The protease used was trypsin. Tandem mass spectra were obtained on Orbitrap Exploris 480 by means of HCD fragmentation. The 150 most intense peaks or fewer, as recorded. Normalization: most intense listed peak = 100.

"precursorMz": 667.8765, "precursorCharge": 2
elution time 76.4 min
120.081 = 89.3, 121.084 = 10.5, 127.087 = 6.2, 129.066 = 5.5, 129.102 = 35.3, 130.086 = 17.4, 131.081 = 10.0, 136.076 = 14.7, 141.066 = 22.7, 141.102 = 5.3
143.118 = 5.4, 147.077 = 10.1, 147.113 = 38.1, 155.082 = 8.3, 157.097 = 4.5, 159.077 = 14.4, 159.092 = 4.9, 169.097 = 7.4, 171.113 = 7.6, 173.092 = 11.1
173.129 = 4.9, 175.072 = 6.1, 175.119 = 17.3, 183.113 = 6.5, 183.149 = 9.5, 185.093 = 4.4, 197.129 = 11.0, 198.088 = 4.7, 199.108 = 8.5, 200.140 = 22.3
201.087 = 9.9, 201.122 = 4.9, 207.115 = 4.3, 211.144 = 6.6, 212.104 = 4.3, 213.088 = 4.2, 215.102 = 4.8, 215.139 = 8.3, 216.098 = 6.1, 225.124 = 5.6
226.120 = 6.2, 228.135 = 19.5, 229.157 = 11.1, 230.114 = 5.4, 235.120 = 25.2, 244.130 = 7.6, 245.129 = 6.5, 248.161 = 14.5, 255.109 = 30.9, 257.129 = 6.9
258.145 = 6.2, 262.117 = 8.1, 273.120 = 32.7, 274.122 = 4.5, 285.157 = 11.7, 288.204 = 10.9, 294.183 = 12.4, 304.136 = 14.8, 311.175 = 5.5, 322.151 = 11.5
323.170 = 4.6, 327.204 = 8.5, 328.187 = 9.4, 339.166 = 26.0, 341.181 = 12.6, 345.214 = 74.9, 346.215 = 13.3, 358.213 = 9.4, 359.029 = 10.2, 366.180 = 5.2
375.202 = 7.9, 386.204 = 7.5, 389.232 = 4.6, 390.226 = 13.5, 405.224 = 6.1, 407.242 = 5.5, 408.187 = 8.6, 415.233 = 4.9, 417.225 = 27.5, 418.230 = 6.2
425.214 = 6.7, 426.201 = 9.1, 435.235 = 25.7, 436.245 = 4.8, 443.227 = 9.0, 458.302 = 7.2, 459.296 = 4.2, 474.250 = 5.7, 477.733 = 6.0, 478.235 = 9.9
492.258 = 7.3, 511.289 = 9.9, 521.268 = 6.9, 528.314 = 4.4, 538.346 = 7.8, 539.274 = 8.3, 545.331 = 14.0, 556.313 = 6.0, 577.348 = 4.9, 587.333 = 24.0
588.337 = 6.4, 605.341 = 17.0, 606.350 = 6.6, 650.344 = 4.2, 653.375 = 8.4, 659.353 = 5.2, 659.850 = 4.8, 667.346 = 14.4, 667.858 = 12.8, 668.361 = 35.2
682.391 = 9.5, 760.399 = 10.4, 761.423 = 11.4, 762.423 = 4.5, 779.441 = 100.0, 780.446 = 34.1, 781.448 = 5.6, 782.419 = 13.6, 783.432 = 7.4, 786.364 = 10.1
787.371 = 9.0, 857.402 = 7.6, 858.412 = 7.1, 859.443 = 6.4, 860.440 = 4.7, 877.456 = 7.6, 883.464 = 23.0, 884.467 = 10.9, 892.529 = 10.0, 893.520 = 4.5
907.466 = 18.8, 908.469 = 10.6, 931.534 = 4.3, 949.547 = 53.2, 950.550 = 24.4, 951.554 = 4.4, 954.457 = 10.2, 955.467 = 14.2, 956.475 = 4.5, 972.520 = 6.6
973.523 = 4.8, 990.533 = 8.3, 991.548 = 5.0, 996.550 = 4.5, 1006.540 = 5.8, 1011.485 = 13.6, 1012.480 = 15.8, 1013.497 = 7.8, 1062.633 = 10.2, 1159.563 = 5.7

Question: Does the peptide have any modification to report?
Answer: No modifications to list.

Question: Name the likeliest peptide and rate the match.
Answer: GTNLGLPHSIPTK, 99%

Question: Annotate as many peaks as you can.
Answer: 129.102 y1-H2O; 130.086 y1-NH3; 131.081 a2; 141.066 b2-H2O; 143.118 internal LG-CO; 147.113 y1; 159.077 b2; 171.113 internal LG; 173.129 internal SI-CO; 183.113 internal SI-H2O; 183.149 internal LP-CO; 198.088 internal TN-H2O; 199.108 internal PT; 200.140 internal NL-CO; 201.122 internal SI; 211.144 internal LP; 216.098 internal TN; 228.135 internal NL; 235.120 internal PH; 245.129 a3; 248.161 y2; 255.109 b3-H2O; 273.120 b3; 274.122 b3 iso1; 285.157 internal NLG; 322.151 internal PHS; 327.204 y3-H2O; 328.187 y3-NH3; 345.214 y3; 346.215 y3 iso1; 386.204 b4; 390.226 y7^2; 405.224 internal GLPH; 415.233 a5; 425.214 b5-H2O; 426.201 b5-NH3; 435.235 internal LPHS; 443.227 b5; 458.302 y4; 528.314 a6; 545.331 y5; 556.313 b6; 682.391 y6; 761.423 y7-H2O; 762.423 y7-H2O iso1; 779.441 y7; 780.446 y7 iso1; 781.448 y7 iso2; 859.443 b9-H2O; 860.440 b9-H2O iso1; 877.456 b9; 892.529 y8; 931.534 y9-H2O; 949.547 y9; 950.550 y9 iso1; 951.554 y9 iso2; 972.520 b10-H2O; 973.523 b10-H2O iso1; 990.533 b10; 1062.633 y10

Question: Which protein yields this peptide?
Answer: Small ribosomal subunit protein uS5 (RPS2, A0ABP0BII4, Sporothrix eucalyptigena), residues 157 to 169 (shared; other genes: 1).

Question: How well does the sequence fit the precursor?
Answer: Error +2.3 ppm vs. calculated m/z 667.8750.